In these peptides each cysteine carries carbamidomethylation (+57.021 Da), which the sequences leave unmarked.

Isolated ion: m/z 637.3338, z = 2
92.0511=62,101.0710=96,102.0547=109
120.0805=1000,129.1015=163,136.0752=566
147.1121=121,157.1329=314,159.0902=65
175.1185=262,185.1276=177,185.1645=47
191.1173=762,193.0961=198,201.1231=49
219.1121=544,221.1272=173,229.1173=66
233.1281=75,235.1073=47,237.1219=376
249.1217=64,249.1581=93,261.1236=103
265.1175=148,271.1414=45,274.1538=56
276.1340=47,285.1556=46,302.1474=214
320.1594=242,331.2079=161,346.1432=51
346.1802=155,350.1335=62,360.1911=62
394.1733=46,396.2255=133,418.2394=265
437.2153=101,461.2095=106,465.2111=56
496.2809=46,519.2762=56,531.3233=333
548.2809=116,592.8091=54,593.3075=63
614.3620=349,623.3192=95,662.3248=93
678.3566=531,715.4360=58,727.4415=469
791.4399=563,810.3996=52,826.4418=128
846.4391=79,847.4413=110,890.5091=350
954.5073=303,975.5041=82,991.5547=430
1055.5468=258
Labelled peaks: Imm-F at 120.0805 | Imm-Y at 136.0752 | y1 at 175.1185 | a2 at 191.1173 | internal-LS at 201.1231 | b2 at 219.1121 | internal-FT-CO at 221.1272 | internal-TY-CO at 237.1219 | internal-FT at 249.1217 | internal-LM(+15.99) at 261.1236 | internal-TY at 265.1175 | b3-H2O at 302.1474 | b3 at 320.1594 | y3 at 331.2079 | y7²⁺ at 396.2255 | y4 at 418.2394 | b4-H2O at 465.2111 | y9-H2O²⁺ at 519.2762 | y5 at 531.3233 | y10-H2O²⁺ at 592.8091 | y10-H2O²⁺+i at 593.3075 | y6-CH4SO at 614.3620 | y6 at 678.3566 | y7-CH4SO at 727.4415 | y7 at 791.4399 | y8-CH4SO at 890.5091 | y8 at 954.5073 | y9-CH4SO at 991.5547 | y9 at 1055.5468
Candidate: AFTYLM(+15.99)LSGVR
How sure: 99%
Mods: oxidation on M6; Theoretical neutral mass: 1272.6536 Da; Precursor mass error: -0.5 ppm; Matched intensity: 73%; Bonds covered: 8 of 10; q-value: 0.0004; Precursor neutral mass: 1272.653 Da

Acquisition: Sample conditions: organism: bacterioplankton community (unclassified bacteria); material: seawater, 0.2-3 µm filter fraction (free-living bacteria); setting: coastal North Sea, 1 m depth, spring phytoplankton bloom; time: sampling day 7; time of day: 9 pm (late); fraction: gel slice 19. The digesting enzyme was trypsin. The instrument was Q Exactive, and the fragmentation method was HCD.